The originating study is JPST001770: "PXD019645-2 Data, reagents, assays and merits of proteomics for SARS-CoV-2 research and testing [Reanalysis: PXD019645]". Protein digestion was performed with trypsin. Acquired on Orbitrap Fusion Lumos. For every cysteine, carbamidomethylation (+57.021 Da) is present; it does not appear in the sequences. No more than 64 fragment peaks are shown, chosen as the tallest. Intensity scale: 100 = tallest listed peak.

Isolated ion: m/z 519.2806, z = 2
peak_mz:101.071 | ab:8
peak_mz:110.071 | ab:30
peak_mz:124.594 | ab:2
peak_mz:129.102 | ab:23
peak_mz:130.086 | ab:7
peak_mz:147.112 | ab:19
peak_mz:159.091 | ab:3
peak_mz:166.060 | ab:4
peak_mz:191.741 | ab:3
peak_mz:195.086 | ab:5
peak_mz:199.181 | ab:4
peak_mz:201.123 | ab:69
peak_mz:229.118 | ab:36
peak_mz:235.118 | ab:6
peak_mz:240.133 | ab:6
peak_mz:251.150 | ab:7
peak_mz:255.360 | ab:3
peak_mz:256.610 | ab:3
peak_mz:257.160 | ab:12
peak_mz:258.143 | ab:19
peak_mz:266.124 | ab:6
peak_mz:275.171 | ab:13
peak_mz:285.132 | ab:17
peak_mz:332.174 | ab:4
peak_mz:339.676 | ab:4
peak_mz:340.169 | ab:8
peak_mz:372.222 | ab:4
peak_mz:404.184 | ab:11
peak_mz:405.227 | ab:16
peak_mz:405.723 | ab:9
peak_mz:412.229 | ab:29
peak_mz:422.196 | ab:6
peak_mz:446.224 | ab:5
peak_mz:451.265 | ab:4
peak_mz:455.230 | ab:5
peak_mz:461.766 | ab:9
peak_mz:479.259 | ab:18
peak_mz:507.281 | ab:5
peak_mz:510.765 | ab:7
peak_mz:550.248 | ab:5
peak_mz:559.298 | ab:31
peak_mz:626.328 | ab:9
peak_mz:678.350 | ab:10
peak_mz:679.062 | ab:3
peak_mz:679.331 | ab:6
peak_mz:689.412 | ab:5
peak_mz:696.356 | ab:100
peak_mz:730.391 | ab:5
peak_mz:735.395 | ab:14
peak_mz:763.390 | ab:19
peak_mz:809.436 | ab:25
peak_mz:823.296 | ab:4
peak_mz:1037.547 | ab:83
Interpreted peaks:
ion	m/z
y5	696.356
parent	1037.547
a2	201.123
b2	229.118
y4	559.298
immonium H	110.071
y3	412.229
y6	809.436
y1-H2O	129.102
y2-NH3	258.143
y1	147.112
b6	763.390
b4	479.259
internal-HF	285.132
y6^2+	405.227
a6	735.395
y2	275.171
y2-H2O	257.160
b5	626.328
y7^2+	461.766
immonium Q	101.071
y5-NH3^2+	340.169
parent-NH3^2+	510.765
y1-NH3	130.086
internal-IH	251.150
b4^2+	240.133
internal-HQ	266.124
internal-HFH	422.196
y5-NH3	679.331
internal-HFHQ	550.248
b7^2+	446.224
a4	451.265
Best match: DLIHFHQK, 99%
Monoisotopic mass: 1036.5454 Da; Error: +1.2 ppm; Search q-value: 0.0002; Order taken from the database: none